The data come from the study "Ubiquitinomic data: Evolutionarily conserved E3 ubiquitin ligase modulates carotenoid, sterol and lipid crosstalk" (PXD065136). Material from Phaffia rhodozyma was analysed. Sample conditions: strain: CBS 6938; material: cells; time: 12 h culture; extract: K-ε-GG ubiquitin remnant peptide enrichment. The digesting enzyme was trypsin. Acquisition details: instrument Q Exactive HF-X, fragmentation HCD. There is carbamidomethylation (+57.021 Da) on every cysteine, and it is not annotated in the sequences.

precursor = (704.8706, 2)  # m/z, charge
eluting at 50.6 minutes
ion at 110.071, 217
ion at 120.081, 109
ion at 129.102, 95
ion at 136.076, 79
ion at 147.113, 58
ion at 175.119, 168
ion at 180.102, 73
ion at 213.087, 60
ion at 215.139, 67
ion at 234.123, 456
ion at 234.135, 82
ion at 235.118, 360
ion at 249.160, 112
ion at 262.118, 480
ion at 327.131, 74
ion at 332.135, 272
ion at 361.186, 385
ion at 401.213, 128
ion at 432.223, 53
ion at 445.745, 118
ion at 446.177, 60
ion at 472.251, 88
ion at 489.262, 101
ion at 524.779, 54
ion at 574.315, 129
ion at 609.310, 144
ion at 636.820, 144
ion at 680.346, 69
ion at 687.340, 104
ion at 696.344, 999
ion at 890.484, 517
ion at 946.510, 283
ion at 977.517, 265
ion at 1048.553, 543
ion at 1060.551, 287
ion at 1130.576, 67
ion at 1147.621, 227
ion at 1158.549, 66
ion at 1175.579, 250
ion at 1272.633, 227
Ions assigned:
175.119  y(1) +R
401.213  y(3) +PE
472.251  y(4) +A
609.310  y(5) +H
680.346  y(6) +A
890.484  y(8) +PL
445.745  y(8)²⁺
977.517  y(9) +S
489.262  y(9)²⁺
1048.553  y(10) +A
524.779  y(10)²⁺
1147.621  y(11) +V
574.315  y(11)²⁺
262.118  b(2) +NF
361.186  b(3) +V
432.223  b(4) +A
234.123  a(2)
110.071  imm H
120.081  imm F
Peptide candidates: {"NFVASPLAHAPER": "99%"}
Mods: none
Chemical formula: C63H97N19O18
Calculated mass: 1407.7259 Da
Explained intensity: 53%
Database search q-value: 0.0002
Source protein: FOG: RRM domain (A0A0F7STR0)
Neutral mass: 1407.727 Da
Probably co-isolated: HPDNPFNQVSVR, charge 2, m/z 705.35; its peaks: b(2) 235.118, y(8) 946.510, y(9) 1060.551, y(10) 1175.579, y(11) 1272.633